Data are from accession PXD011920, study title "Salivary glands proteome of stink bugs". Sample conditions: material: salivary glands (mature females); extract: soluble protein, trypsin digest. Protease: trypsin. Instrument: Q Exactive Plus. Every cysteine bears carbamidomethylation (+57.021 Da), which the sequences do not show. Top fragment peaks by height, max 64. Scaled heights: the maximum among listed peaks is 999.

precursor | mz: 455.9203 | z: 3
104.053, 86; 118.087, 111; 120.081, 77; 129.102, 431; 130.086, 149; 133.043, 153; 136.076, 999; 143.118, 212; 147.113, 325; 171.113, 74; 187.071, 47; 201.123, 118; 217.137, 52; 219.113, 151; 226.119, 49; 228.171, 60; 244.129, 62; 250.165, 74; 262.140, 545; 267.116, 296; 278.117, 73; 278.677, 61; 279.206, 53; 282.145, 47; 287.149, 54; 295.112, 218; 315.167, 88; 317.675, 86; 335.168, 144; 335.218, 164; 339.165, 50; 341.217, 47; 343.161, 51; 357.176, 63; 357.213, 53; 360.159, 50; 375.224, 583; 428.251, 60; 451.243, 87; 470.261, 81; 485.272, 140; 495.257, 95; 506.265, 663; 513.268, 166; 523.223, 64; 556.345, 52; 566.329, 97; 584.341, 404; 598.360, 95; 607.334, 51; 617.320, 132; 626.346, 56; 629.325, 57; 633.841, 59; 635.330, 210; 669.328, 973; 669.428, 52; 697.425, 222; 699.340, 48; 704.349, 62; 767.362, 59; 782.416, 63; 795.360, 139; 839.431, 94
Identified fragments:
* 147.113 = y1
* 262.140 = y2
* 375.224 = y3
* 506.265 = y4
* 669.328 = y5
* 335.168 = y5²⁺
* 782.416 = y6
* 839.431 = y7
* 633.841 = y11²⁺
* 228.171 = b2
* 357.213 = b3
* 584.341 = b6
* 697.425 = b7
* 129.102 = y1-H2O
* 130.086 = y1-NH3
* 244.129 = y2-H2O
* 566.329 = b6-H2O
* 556.345 = a6
* 669.428 = a7
* 143.118 = int(GL-CO)
* 171.113 = int(GL)
* 187.071 = int(EG)
* 267.116 = int(YM-CO)
* 295.112 = int(YM)
* 315.167 = int(KEG)
* 341.217 = int(GLGI)
* 357.176 = int(EGLG)
* 360.159 = int(MLD)
* 428.251 = int(KEGL)
* 523.223 = int(YMLD)
* 104.053 = imm. M
* 136.076 = imm. Y
Possible identities:
* VKEGLGIYMLDK, secure, 99%
Chemical formula: C62H104N14O18S
Monoisotopic mass: 1364.7374 Da
Precursor mass error: +1.2 ppm
Matched intensity: 72%
Residues the ladder does not order: G4-L5